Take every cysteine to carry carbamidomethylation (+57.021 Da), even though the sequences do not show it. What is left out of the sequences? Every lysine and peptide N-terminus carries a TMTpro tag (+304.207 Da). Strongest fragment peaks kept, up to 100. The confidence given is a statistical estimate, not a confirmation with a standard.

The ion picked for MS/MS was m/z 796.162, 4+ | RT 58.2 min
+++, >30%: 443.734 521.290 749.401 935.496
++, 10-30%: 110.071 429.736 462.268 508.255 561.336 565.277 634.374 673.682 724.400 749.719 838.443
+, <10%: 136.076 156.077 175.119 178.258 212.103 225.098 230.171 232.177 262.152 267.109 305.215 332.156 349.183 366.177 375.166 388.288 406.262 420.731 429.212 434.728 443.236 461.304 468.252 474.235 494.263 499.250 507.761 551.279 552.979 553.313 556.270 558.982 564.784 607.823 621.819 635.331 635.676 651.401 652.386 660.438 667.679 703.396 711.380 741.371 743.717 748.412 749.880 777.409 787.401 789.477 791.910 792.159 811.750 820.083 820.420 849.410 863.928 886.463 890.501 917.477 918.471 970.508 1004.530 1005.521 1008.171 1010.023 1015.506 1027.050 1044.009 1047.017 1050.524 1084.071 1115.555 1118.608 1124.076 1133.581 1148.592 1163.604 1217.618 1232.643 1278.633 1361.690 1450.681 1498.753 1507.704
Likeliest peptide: TDLN(deam)HENLKGGDDLDPNYVLSSR 98%
Elemental formula: C124[13C]14H219N33[15N]4O48
Explained intensity: 77%
Bonds covered: 21 of 22
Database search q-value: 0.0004
Annotation:
175.119: y1
262.152: y2
349.183: y3
462.268: y4
561.336: y5
724.400: y6
838.443: y7
935.496: y8
468.252: y8^2
1050.524: y9
1163.604: y10
1278.633: y11
1450.681: y13
1507.704: y14
970.508: y15^2
1027.050: y16^2
1084.071: y17^2
1148.592: y18^2
811.750: y19^3
406.262: b1
521.290: b2
634.374: b3
749.401: b4
886.463: b5
443.734: b5^2
1015.506: b6
508.255: b6^2
565.277: b7^2
621.819: b8^2
558.982: b9^3
1010.023: b13^2
673.682: b13^3
711.380: b14^3
1124.076: b15^2
749.719: b15^3
820.083: b17^3
332.156: y3-NH3
917.477: y8-H2O
918.471: y8-NH3
434.728: b5-H2O^2
499.250: b6-H2O^2
556.270: b7-H2O^2
1115.555: b15-NH3^2
791.910: p-NH3^4
212.103: int. PN
267.109: int. HE
366.177: int. LN(deam)H
375.166: int. PNY
474.235: int. PNYV
660.438: int. NLK
789.477: int. ENLK
110.071: imm. H
136.076: imm. Y
305.215: whole tag
792.159: p-NH3^4+i
820.420: b17^3+i

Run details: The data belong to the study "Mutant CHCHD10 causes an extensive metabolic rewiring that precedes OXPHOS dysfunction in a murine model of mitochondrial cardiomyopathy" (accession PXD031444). Derived from Mus musculus. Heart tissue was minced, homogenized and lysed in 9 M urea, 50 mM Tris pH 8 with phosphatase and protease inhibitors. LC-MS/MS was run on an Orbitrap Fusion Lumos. Conditions of this sample: material: heart. Proteolysis: trypsin. MS2 spectra: HCD, acquired on Orbitrap Fusion Lumos.